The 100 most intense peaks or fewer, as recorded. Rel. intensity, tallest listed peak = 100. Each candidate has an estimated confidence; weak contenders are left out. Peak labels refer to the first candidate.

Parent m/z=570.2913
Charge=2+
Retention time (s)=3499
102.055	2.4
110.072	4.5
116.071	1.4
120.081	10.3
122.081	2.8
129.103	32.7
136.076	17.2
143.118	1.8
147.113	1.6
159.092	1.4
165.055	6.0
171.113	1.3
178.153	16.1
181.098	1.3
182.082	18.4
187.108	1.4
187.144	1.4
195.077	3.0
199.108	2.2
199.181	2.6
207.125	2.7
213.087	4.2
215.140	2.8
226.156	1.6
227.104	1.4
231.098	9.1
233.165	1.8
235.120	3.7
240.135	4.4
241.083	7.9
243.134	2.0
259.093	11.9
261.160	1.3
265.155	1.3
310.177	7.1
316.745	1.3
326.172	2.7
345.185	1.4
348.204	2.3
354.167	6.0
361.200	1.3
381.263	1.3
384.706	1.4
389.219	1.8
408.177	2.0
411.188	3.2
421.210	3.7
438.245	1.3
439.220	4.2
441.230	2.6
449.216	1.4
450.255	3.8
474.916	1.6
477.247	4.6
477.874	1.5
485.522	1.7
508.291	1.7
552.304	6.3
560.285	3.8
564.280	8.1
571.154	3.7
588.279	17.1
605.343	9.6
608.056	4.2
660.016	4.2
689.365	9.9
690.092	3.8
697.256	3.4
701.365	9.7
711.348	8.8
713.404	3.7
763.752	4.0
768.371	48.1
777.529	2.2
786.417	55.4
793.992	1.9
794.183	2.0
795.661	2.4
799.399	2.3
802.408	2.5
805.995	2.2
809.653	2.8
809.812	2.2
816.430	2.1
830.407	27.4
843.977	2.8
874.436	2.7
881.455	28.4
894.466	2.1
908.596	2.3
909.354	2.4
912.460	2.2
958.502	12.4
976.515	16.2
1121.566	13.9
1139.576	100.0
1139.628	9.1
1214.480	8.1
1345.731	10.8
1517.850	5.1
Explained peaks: E immonium = 102.055, H immonium = 110.072, Y immonium = 136.076, y1 = 182.082, a2 = 213.087, b2 = 241.083, y2 = 310.177, a3 = 326.172, y5++ = 345.185, internal-LPH = 348.204, b3 = 354.167, y6-H2O++ = 384.706, y3-H2O = 421.210, y3 = 439.220, y7++ = 450.255, internal-ELPH = 477.247, internal-HIEK = 508.291, y4 = 552.304, a5 = 560.285, b5 = 588.279, internal-PHIEK = 605.343, y5 = 689.365, b6 = 701.365, y6 = 786.417, a7 = 802.408, b7 = 830.407, b8 = 958.502, precursor = 1139.576
Peptide candidates:
1. [-17.0265]-QELPHIEKY - 0.99
Mods: cyclisation to pyroglutamate on the N-terminus; Elemental formula: C53H78N12O16; Calculated mass: 1138.5659 Da; Precursor mass error: +1.9 ppm; Explained intensity: 48%; Backbone bonds with an ion: 7 of 8; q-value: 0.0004; Observed mass: 1138.568 Da

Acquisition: Biological source: Homo sapiens. The sample: strain: HCT116; material: colon cancer cells. A protease was not used on the sample before the peptides were measured. Spectra from Orbitrap Fusion Lumos.